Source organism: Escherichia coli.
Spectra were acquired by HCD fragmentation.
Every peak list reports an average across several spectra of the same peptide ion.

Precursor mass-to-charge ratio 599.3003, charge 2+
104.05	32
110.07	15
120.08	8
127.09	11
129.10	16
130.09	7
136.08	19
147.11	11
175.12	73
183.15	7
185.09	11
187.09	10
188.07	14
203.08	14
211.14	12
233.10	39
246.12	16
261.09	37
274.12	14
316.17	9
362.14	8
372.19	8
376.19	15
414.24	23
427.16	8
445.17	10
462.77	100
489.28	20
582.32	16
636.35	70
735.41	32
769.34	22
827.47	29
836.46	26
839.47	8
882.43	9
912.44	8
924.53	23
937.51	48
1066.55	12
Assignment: METTVFLSNR
Confidence: 99%
PTMs: none | Monoisotopic mass: 1196.5860 Da | Share of listed intensity explained: 49% | Species: Escherichia coli
Matched peaks: 104.05 = Imm-M | 120.08 = Imm-F | 175.12 = y1 | 233.10 = a2 | 261.09 = b2 | 362.14 = b3 | 376.19 = y3 | 445.17 = b4-H2O | 489.28 = y4 | 636.35 = y5 | 735.41 = y6 | 836.46 = y7 | 937.51 = y8 | 1066.55 = y9